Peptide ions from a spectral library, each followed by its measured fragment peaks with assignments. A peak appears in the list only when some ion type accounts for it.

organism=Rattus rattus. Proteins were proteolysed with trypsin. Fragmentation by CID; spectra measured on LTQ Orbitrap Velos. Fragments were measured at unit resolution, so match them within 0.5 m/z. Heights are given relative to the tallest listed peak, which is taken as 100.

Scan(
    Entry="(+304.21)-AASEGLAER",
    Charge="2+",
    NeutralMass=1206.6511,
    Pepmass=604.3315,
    msms=[(175.11,7,"y1"),(304.34,14,"y2"),(375.30,12,"y3"),(376.33,69,"b1"),(419.35,7,"a2"),(447.35,25,"b2"),(516.32,15,"b3-H2O"),(534.32,11,"b3"),(545.31,62,"y5"),(546.34,16,"y5 isotope"),(645.41,8,"b4-H2O"),(663.44,23,"b4"),(664.45,7,"b4 isotope"),(674.43,13,"y6"),(720.47,14,"b5"),(761.42,38,"y7"),(762.56,15,"y7 isotope"),(805.57,5,"a6"),(832.49,100,"y8"),(1033.57,19,"b8"),(1034.57,11,"b8 isotope")]
)
Probability correct: 0.99